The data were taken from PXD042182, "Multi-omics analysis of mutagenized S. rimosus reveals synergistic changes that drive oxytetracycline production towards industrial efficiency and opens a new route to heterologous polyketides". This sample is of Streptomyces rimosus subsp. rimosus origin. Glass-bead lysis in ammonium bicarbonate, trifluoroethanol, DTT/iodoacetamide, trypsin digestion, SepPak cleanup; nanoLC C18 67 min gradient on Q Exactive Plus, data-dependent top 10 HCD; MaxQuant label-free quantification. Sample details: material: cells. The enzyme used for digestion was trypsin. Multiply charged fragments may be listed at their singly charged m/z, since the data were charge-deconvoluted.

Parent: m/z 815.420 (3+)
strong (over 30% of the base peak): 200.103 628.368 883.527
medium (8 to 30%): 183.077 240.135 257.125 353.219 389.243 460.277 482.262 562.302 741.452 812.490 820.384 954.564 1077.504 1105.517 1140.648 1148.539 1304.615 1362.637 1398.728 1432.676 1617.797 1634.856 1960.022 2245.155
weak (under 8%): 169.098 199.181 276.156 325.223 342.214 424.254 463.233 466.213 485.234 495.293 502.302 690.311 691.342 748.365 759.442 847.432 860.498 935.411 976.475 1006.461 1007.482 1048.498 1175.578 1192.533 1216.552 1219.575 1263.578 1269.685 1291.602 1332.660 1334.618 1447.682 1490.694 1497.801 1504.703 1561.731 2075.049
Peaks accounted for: y(2) +EK = 276.16 | y(3) +L = 389.24 | y(4) +A = 460.28 | y(6) +PA = 628.37 | y(7) +L = 741.45 | y(8) +A = 812.49 | y(9) +A = 883.53 | y(10) +A = 954.56 | y(11) +W = 1140.65 | y(12) +E = 1269.69 | y(13) +E = 1398.73 | y(14) +V = 1497.80 | y(15) +H = 1634.86 | y(18) +PVE = 1960.02 | y(19) +D = 2075.05 | y(21) +GL = 2245.16 | b(2) +AQ = 200.10 | b(3) +G = 257.13 | b(5) +LD = 485.23 | b(11) = 1175.58 | b(12) +E = 1304.62 | b(13) +W = 1490.69 | b(14) +A = 1561.73 | b(2)-NH3 = 183.08 | int. PA = 169.10 | int. PAA = 240.14 | int. AALP = 353.22 | int. PVEH = 463.23 | int. PAALE = 482.26 | int. PVEHV = 562.30 | int. PVEHVE = 691.34
What it could be: {"AQGLDPVEHVEEWAAALPAALEK": "99%"}
Calculated mass: 2443.2383 Da
Share of listed intensity explained: 70%
Bonds covered: 17 of 22
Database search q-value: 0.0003
Protein: Protein translocase subunit SecA (secA, A0ABY3Z7G9)
Precursor neutral mass: 2443.238 Da
Order not fixed by the main ion series: A1-Q2, P6-E8, P18-A19, E22-K23